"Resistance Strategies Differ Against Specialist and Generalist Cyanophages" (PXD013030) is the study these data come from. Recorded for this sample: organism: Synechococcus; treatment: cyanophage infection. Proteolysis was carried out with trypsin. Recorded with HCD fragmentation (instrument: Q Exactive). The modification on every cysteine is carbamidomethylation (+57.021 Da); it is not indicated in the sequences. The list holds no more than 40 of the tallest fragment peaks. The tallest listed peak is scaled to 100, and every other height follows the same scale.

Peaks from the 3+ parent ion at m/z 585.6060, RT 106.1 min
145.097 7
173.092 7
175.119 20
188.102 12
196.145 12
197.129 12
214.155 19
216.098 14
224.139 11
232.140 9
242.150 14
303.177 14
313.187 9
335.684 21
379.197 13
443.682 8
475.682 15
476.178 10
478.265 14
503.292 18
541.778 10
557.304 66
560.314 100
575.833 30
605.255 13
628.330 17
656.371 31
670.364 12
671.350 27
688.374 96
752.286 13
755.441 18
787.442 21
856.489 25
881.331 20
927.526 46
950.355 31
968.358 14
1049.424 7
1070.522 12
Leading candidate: FPSASDM(+15.99)ESVQGSIQR, probability 0.99
PTMs: oxidation on M7
Chemical formula: C72H115N21O28S
Monoisotopic mass: 1753.7941 Da
Precursor error: +1.2 ppm
Explained intensity: 53%
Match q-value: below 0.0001
Observed mass: 1753.796 Da
Explained peaks: 175.119: y1; 214.155: internal IQ-CO; 242.150: internal IQ; 303.177: y2; 335.684: y6-H2O++; 503.292: y4; 560.314: y5; 605.255: b6; 670.364: y6-H2O; 671.350: y6-NH3; 688.374: y6; 752.286: b7; 787.442: y7; 881.331: b8; 950.355: b9-H2O; 968.358: b9; 1049.424: b10-H2O